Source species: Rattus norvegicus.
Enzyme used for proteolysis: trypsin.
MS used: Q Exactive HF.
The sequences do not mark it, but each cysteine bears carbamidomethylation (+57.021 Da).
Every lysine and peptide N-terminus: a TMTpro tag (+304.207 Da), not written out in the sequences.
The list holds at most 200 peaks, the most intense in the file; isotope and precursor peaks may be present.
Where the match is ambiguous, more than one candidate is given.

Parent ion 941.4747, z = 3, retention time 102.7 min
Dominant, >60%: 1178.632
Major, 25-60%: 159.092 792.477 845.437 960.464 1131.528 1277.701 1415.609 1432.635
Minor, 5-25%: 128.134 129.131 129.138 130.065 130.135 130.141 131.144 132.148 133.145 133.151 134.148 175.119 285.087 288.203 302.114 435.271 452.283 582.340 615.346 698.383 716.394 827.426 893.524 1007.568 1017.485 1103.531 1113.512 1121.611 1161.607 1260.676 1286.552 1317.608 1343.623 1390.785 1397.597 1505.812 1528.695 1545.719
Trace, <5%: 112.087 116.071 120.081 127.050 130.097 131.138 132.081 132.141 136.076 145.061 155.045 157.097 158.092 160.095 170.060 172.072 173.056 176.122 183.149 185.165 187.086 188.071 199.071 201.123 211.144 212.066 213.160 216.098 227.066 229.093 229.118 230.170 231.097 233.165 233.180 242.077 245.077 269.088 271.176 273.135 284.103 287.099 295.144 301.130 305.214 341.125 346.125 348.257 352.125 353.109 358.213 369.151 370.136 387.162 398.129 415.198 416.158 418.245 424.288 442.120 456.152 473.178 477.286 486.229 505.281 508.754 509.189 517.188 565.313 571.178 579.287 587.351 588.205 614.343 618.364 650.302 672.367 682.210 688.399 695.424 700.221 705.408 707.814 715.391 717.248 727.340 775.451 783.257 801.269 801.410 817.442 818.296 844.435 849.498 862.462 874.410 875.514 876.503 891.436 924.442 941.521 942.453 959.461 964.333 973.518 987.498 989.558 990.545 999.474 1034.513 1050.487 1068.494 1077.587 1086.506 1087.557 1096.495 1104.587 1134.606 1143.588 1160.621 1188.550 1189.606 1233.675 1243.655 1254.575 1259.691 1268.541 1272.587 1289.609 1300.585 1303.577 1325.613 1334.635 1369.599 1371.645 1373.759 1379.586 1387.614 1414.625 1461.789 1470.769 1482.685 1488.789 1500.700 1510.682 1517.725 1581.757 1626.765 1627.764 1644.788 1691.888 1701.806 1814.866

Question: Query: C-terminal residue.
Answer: Arginine [R].

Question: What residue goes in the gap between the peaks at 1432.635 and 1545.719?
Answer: The step is 113.084; leucine or isoleucine (L/I) has residue mass 113.084 and matches it.

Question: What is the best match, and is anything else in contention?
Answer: FYTEDGNWDLVGNNTPIFFIR [0.99]

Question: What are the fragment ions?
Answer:
112.09 immonium R-NH3
120.08 immonium F
128.13 reporter ion
129.13 reporter ion
129.14 reporter ion
130.14 reporter ion
130.14 reporter ion
131.14 reporter ion
131.14 reporter ion
132.14 reporter ion
132.15 reporter ion
133.15 reporter ion
133.15 reporter ion
134.15 reporter ion
136.08 immonium Y
145.06 DG-CO internal
157.10 VG internal
158.09 y1-NH3
159.09 immonium W
160.10 immonium W 13C
172.07 GN internal
173.06 DG internal
175.12 y1
176.12 y1 13C
183.15 PI-CO internal
185.17 LV-CO internal
201.12 DL-CO internal
211.14 PI internal
213.16 LV internal
216.10 NT internal
227.07 ED-H2O internal
229.09 NN internal
229.12 DL internal
231.10 TE internal
245.08 ED internal
271.18 y2-NH3
273.14 NW-CO internal
287.10 DGN internal
288.20 y2
295.14 FF internal
301.13 NW internal
302.11 WD internal
305.21 tag ion
346.13 TED internal
358.21 PIF internal
387.16 GNNT internal
415.20 WDL internal
416.16 NWD internal
418.25 y3-NH3
424.29 a1
435.27 y3
452.28 b1
473.18 DGNW internal
505.28 PIFF internal
509.19 YTED internal
565.31 y4-NH3
582.34 y4
587.35 a2
615.35 b2
618.36 PIFFI internal
688.40 a3
695.42 y5
698.38 b3-H2O
716.39 b3
775.45 y6-NH3
792.48 y6
817.44 a4
827.43 b4-H2O
845.44 b4
875.51 y7-H2O
876.50 y7-NH3
893.52 y7
960.46 b5
989.56 y8-H2O
990.55 y8-NH3
999.47 b6-H2O
1007.57 y8
1017.49 b6
1103.53 a7
1104.59 y9-NH3
1113.51 b7-H2O
1121.61 y9
1131.53 b7
1160.62 y10-H2O
1161.61 y10-NH3
1178.63 y10
1259.69 y11-H2O
1260.68 y11-NH3
1277.70 y11
1289.61 a8
1300.59 b8-NH3
1317.61 b8
1373.76 y12-NH3
1390.79 y12
1414.63 b9-H2O
1415.61 b9-NH3
1432.64 b9
1488.79 y13-NH3
1505.81 y13
1517.73 a10
1528.70 b10-NH3
1545.72 b10
1626.77 b11-H2O
1627.76 b11-H2O 13C
1644.79 b11
1691.89 y14
1701.81 b12

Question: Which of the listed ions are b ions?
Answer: b1, b2, b3, b4, b5, b6, b7, b8, b9, b10, b11 and b12.

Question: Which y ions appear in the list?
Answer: y1, y2, y3, y4, y5, y6, y7, y8, y9, y10, y11, y12, y13 and y14.